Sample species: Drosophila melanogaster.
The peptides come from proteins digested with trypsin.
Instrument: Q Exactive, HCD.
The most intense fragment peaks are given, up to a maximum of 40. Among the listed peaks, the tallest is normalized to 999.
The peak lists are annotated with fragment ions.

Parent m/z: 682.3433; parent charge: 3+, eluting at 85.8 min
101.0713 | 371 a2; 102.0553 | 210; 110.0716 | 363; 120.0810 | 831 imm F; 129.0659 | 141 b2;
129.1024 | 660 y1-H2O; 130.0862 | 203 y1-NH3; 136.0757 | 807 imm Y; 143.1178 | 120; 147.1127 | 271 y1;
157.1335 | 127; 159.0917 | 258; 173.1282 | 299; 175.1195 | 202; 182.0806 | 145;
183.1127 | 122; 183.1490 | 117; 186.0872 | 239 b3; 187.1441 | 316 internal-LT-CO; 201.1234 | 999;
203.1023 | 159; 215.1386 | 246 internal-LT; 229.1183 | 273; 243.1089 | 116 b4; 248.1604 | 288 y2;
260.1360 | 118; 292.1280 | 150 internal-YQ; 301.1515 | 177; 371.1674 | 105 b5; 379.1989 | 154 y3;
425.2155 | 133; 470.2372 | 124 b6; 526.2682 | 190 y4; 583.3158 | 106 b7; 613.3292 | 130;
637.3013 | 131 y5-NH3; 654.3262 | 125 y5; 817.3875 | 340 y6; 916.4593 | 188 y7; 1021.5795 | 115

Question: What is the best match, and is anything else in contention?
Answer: AGGGQVLTIGQM[Oxidation]VYQFMTK (confidence 99%)

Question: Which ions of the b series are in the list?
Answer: b2, b3, b4, b5, b6 and b7.

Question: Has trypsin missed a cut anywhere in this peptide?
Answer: No.

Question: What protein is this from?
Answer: Pre-mRNA-splicing factor 38 (CG1622, Q8MR43), residues 169 to 187; it is shared, with other genes numbering 1.